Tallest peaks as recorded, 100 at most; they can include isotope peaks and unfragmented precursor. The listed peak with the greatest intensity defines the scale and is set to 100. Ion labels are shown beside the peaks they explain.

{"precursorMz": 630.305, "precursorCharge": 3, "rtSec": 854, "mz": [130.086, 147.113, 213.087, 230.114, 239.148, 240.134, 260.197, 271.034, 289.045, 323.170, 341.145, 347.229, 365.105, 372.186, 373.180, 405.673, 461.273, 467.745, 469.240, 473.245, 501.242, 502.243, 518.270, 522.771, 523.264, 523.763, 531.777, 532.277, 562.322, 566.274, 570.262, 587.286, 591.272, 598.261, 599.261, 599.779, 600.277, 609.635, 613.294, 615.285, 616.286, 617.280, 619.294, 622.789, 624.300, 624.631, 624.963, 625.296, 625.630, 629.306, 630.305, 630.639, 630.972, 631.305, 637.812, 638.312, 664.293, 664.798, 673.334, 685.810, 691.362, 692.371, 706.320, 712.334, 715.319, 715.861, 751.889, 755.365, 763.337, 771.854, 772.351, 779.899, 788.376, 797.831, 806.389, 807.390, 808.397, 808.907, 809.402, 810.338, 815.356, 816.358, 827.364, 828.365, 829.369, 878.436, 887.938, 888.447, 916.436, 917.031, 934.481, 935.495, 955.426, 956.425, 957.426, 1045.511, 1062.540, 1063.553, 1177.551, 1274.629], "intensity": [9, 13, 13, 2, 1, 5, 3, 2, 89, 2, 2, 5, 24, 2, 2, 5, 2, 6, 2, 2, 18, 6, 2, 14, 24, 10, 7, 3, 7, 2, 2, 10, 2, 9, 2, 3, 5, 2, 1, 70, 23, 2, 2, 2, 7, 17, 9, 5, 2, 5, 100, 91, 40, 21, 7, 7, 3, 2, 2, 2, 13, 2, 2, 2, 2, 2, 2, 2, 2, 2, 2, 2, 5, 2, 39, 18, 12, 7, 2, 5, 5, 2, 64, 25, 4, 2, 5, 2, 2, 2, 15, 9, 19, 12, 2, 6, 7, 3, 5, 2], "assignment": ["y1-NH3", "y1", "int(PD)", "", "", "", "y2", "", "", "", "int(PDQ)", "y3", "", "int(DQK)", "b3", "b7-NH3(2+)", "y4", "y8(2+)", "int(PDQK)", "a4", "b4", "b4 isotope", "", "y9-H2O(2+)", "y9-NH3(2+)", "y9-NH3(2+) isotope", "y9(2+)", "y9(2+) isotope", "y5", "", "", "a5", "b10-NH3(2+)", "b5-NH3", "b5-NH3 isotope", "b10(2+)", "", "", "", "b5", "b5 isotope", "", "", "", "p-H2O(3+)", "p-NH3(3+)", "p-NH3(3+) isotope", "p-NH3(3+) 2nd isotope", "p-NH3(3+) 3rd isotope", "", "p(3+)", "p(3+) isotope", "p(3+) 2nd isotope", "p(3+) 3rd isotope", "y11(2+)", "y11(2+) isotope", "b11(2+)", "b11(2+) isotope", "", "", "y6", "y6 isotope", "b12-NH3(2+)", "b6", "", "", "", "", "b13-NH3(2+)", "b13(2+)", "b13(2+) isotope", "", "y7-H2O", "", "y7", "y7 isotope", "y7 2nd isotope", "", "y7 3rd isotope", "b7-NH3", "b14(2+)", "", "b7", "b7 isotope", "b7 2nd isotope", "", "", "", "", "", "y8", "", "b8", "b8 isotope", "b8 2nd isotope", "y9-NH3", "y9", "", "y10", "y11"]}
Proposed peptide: RESQNPDQKDETNSIK
ID confidence: 99%
Molecular formula: C75H125N25O32; Calculated monoisotopic mass: 1887.8922 Da; Residues whose order the peaks leave open: R1-S3

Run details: The sample under study is from Homo sapiens. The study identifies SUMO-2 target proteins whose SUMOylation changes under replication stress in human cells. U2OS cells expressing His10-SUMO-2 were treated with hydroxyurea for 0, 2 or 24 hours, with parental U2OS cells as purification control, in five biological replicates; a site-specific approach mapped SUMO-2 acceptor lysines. Sample details: strain: U2OS; treatment: hydroxyurea; time: 24 h; extract: His10-SUMO-2 conjugate purification (denaturing). The proteins were cleaved with trypsin. Fragmentation used: HCD.